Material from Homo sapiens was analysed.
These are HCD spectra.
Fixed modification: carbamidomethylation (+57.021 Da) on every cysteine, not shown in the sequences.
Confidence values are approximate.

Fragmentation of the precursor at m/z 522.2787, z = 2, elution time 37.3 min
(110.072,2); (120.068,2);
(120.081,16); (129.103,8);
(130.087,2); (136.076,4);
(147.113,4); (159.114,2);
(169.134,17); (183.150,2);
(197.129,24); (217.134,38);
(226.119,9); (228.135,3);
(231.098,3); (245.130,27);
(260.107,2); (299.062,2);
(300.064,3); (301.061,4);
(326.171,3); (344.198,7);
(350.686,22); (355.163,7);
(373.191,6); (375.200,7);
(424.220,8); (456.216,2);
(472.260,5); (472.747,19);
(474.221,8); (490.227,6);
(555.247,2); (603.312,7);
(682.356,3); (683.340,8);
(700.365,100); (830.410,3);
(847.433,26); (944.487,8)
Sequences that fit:
  VPFPLDNNK: 99%
Mods: none; Elemental formula: C48H74N12O14; Monoisotopic mass: 1042.5447 Da; Precursor error: -1.8 ppm; Share of listed intensity explained: 84%; From protein: Interleukin-17 receptor B (IL17RB, Q9NRM6); Position in protein: 276-284; Taxon: Homo sapiens; Residues whose order the peaks leave open: none
Ion assignments:
m/z 120.081: imm F
m/z 129.103: y1-18
m/z 130.087: y1-17
m/z 147.113: y1
m/z 169.134: a2
m/z 197.129: b2
m/z 217.134: int(PF-28)
m/z 245.130: int(PF)
m/z 326.171: int(PLD)
m/z 344.198: b3
m/z 350.686: y6^2
m/z 375.200: y3
m/z 424.220: y7^2
m/z 472.747: y8^2
m/z 490.227: y4
m/z 603.312: y5
m/z 682.356: y6-18
m/z 683.340: y6-17
m/z 700.365: y6
m/z 830.410: y7-17
m/z 847.433: y7
m/z 944.487: y8